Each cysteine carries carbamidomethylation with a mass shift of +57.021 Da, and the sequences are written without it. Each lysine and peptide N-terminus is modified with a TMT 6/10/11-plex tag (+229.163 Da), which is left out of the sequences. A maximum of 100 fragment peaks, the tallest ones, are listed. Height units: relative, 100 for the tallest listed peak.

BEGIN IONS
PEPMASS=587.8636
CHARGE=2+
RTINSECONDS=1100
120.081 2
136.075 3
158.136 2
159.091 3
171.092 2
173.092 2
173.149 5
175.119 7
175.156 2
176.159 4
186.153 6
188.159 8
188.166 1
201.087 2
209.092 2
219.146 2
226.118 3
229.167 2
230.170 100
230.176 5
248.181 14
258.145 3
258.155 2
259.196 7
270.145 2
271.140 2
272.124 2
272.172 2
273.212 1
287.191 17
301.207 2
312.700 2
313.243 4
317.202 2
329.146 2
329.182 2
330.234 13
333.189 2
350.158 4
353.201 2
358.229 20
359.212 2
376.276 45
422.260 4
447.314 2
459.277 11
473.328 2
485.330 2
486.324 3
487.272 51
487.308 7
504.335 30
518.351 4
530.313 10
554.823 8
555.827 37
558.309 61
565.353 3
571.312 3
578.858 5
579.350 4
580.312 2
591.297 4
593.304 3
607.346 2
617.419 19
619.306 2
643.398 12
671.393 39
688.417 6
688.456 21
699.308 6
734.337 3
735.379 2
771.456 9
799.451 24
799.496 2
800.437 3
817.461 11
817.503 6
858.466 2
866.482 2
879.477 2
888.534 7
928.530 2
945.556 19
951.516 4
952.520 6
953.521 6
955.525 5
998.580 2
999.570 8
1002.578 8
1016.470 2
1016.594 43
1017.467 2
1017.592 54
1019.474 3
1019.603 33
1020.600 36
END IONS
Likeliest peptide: GAEALQK, probability 0.99
PTMs: only the fixed ones
Calculated mass: 1173.7123 Da
Mass error: +0.3 ppm
Intensity explained: 53%
Bonds covered: 6 of 6
Precursor neutral mass: 1173.713 Da
Marked peaks:
376.276  y1
504.335  y2
617.419  y3
688.456  y4
817.503  y5
888.534  y6
287.191  b1
358.229  b2
487.272  b3
558.309  b4
671.393  b5
799.451  b6
486.324  y2-H2O
487.308  y2-NH3
259.196  a1
330.234  a2
459.277  a3
530.313  a4
643.398  a5
771.456  a6
578.858  p-H2O 2+
579.350  p-NH3 2+
272.124  int(AEA)
230.170  whole tag

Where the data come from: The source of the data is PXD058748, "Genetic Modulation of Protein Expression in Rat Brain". Species: Rattus norvegicus. Sample conditions: material: whole brain. The proteins underwent trypsin digestion. The mass spectrometer used was Orbitrap Fusion, with HCD as the fragmentation method.